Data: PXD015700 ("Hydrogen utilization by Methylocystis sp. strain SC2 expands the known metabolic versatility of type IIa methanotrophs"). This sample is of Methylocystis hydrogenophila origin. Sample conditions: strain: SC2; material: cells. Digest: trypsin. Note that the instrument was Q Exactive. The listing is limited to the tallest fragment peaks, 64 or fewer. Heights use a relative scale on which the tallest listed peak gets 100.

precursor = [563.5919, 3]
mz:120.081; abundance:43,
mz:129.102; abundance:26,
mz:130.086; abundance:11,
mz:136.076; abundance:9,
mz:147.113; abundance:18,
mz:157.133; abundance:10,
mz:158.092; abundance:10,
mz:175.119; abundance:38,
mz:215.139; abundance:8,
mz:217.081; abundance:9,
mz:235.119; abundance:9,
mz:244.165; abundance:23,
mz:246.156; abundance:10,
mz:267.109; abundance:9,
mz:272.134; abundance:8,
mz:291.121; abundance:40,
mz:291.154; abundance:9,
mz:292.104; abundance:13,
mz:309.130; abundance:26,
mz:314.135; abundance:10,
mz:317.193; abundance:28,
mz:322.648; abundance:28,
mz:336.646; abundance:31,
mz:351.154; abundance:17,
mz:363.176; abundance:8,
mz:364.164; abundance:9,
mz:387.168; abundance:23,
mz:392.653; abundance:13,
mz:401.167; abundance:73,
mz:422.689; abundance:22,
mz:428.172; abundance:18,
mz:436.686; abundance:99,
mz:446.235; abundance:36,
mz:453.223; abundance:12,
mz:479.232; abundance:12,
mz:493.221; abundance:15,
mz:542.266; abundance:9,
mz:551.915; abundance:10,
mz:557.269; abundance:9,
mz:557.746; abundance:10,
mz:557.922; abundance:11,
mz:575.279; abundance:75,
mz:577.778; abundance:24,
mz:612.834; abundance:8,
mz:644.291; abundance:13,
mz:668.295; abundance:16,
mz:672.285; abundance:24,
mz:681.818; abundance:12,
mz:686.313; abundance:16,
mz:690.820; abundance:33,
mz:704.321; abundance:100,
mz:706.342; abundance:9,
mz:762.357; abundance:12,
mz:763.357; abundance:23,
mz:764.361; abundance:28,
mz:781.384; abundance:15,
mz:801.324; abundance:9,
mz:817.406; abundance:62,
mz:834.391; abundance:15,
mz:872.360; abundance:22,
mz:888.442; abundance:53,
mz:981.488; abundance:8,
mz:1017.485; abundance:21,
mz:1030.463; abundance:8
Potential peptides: unidentified